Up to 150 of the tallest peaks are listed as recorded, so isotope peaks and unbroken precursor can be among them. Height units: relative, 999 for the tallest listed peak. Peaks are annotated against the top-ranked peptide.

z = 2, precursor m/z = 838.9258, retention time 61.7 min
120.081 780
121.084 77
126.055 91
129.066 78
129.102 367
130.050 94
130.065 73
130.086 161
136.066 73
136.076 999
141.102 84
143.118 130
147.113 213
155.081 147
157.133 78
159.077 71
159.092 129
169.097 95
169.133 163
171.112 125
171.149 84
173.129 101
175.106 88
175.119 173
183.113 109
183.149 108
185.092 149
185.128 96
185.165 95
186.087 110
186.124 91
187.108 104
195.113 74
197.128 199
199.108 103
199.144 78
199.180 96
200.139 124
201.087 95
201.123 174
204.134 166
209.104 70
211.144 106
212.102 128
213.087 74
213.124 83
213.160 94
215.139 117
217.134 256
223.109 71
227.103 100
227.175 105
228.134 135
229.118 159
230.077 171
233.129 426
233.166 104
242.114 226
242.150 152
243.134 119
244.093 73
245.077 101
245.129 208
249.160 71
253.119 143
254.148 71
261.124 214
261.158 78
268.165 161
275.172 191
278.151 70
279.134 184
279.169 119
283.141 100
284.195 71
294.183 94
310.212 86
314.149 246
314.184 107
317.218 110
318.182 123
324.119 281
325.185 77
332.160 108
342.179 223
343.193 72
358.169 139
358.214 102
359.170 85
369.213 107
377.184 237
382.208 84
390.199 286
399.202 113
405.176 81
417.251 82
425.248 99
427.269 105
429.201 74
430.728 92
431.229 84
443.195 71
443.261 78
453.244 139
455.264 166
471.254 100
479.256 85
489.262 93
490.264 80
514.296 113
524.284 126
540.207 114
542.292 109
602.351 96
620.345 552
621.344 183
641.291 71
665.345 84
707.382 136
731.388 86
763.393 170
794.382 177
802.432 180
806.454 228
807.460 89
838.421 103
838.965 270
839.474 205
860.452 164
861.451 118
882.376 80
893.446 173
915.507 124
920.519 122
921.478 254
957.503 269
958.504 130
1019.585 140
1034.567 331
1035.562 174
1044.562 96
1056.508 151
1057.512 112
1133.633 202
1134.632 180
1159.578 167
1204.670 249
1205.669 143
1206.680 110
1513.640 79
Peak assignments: {"136.076": "imm(Y)", "129.102": "y1-H2O", "390.199": "y4", "377.184": "a4", "242.114": "b3", "147.113": "y1", "275.172": "y3", "802.432": "y8", "1159.578": "y11", "204.134": "y2", "130.086": "y1-NH3", "915.507": "y9", "187.108": "y2-NH3", "471.254": "y5-H2O", "1044.562": "y10", "602.351": "y6", "489.262": "y5", "186.124": "y2-H2O", "731.388": "y7", "405.176": "b4"}
Ranked matches:
- SGPYLDEIAELVDAGK (99%)
Modifications: none
Calculated monoisotopic mass: 1675.8305 Da
Error: +3.9 ppm
Share of listed intensity explained: 19%
Neutral mass: 1675.837 Da
Peptide ends: one end was not made by the enzyme
Order not fixed by the main ion series: S1-P3

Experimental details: Sample: Mus musculus. Kidney mitochondrial membranes (20 µg) digested with trypsin in 0.5% deoxycholate for 48 h; deoxycholate removed by ethyl acetate extraction; nano C18 reverse-phase LC, 84 min gradient; Q Exactive Plus, HCD top-10 DDA, label-free. Conditions of this sample: material: kidney mitochondrial membranes; genotype: Ndufs4 knockout (-/-); health: Leigh syndrome model; time: age 4-5 weeks. For digestion, trypsin was used. Fragmentation = HCD.